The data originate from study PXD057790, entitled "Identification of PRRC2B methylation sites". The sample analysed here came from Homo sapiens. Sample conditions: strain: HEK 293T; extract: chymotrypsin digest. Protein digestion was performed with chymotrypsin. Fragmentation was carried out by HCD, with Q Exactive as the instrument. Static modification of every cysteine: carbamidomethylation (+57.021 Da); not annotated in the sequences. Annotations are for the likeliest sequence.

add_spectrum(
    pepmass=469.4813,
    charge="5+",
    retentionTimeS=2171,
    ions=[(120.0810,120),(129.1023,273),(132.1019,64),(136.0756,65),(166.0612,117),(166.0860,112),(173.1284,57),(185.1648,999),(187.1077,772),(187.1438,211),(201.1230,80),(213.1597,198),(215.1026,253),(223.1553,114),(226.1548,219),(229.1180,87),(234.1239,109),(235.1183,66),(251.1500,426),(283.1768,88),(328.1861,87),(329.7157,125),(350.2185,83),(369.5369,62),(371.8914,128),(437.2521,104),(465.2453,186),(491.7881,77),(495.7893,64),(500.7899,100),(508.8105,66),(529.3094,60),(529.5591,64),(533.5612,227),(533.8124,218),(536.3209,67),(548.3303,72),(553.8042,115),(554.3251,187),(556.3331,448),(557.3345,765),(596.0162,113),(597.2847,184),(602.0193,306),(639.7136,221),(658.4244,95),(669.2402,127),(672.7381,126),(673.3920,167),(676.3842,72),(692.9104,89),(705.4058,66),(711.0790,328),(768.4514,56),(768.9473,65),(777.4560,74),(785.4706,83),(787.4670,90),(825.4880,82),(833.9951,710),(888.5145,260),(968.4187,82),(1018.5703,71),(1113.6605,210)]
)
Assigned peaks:
132.1019  y1
658.4244  y5
329.7157  y5^2
787.4670  y6
888.5145  y7
508.8105  y8^2
1113.6605  y9
557.3345  y9^2
371.8914  y9^3
692.9104  y12^2
785.4706  y14^2
833.9951  y15^2
556.3331  y15^3
602.0193  y16^3
639.7136  y17^3
672.7381  y18^3
711.0790  y19^3
213.1597  b2
328.1861  b3
548.3303  y9-18^2
825.4880  y15-17^2
185.1648  a2
173.1284  internal-TV-28
187.1077  internal-DV-28
201.1230  internal-TV
215.1026  internal-DV
223.1553  internal-LH-28
226.1548  internal-PK
229.1180  internal-ID
235.1183  internal-HP
251.1500  internal-LH
283.1768  internal-PGK
350.2185  internal-VLH
465.2453  internal-DVLH
Assignment: VIDVLHPGKATVPKTEIREKL
Conf.: high, 99%
Calculated monoisotopic mass: 2342.3686 Da | Mass error: +0.7 ppm | Matched intensity: 70% | Backbone bonds with an ion: 13 of 20 | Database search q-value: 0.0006 | Protein match: Small ribosomal subunit protein eS24 (RPS24, P62847) | Location: 24-44 | Species: Homo sapiens | Neutral mass: 2342.370 Da | Peptide ends: one end was not made by the enzyme | Order not shown by the fragments: V1-I2, G8-K9, A10-V12, I17-K20